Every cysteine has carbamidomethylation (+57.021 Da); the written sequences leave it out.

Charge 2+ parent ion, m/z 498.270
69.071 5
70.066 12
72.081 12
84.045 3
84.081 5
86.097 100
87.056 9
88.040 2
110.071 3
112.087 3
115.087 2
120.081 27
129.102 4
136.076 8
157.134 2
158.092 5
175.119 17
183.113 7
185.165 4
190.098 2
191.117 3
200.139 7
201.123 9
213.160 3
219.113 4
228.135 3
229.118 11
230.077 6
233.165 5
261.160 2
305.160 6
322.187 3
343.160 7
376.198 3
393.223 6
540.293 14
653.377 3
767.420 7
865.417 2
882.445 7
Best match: IDNIFAFR
Certainty: 0.99
Modified residues: none; Formula: C47H70N12O12; Theoretical neutral mass: 994.5236 Da; Intensity explained: 79%; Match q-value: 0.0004; Neutral mass: 994.525 Da
Peak annotations: 86.097 immonium L/I | 87.056 immonium N | 88.040 immonium D | 112.087 immonium R-NH3 | 120.081 immonium F | 158.092 y1-NH3 | 175.119 y1 | 191.117 internal-FA-CO | 200.139 internal-NI-CO | 201.123 a2 | 219.113 internal-FA | 228.135 internal-NI | 229.118 b2 | 230.077 internal-DN | 233.165 internal-IF-CO | 261.160 internal-IF | 305.160 y2-NH3 | 322.187 y2 | 343.160 b3 | 376.198 y3-NH3 | 393.223 y3 | 540.293 y4 | 653.377 y5 | 767.420 y6 | 865.417 y7-NH3 | 882.445 y7

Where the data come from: The digest was prepared with trypsin. Fragmentation method: HCD.